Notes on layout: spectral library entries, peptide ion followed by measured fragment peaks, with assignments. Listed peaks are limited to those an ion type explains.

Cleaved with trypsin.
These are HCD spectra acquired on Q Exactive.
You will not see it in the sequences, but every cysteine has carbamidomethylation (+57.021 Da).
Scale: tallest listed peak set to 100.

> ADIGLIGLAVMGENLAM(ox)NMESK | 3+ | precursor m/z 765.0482
187.07 41 b2
234.14 53 y2
242.15 68 GLA internal
284.20 61 IGL internal
286.14 28 DIG internal
300.15 39 b3
341.22 53 GLIG internal
345.18 33 y3-H2O
357.18 90 b4
363.19 31 y3
442.26 46 a5
470.26 82 b5
608.27 46 y5
755.30 51 y6
762.34 65 y7-CH4SO
826.34 100 y7
1175.53 29 y11-CH4SO
1239.53 46 y11
1370.57 39 y12
Reliability: near certain, 98%

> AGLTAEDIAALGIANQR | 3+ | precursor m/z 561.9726
143.12 13 GL-CO internal
157.13 6 IA-CO internal
171.11 6 GL internal
173.09 5 TA internal
175.12 14 y1
185.13 6 IA internal
187.14 5 LT-CO internal
197.13 5 LT-H2O internal
215.14 7 LT internal
242.15 10 b3
286.15 5 y2-NH3
316.11 6 AED internal
325.19 5 b4-H2O
343.20 5 b4
400.19 5 y3-NH3
417.16 6 TAED internal
417.22 18 y3
488.26 64 y4
601.34 19 y5
641.34 4 y6-NH3
658.30 11 b7
658.36 100 y6
753.37 6 b8-H2O
771.38 8 b8
771.45 20 y7
824.41 5 b9-H2O
842.42 7 b9
842.48 13 y8
913.52 8 y9
Reliability: near certain, 99%

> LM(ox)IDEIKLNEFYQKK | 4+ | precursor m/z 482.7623
136.08 100 imm(Y)
147.11 43 y1
197.13 45 b2-CH4SO
201.12 20 ID-CO internal
228.13 18 LN internal
229.12 20 ID internal
233.13 59 a2
245.08 40 DE internal
261.13 76 b2
275.21 48 y2
292.13 26 YQ internal
357.20 18 y5^2
358.16 28 IDE internal
385.26 26 y3-H2O
386.24 35 y3-NH3
403.27 23 y3
466.76 16 precursor-CH4SO^4
554.28 17 b5-CH4SO
566.33 69 y4
599.34 39 y9^2
655.88 16 y10^2
713.40 25 y5
769.40 18 y12-NH3^2
777.91 62 y12^2
842.44 17 y6
956.48 34 y7
1069.57 33 y8
Reliability: near certain, 99%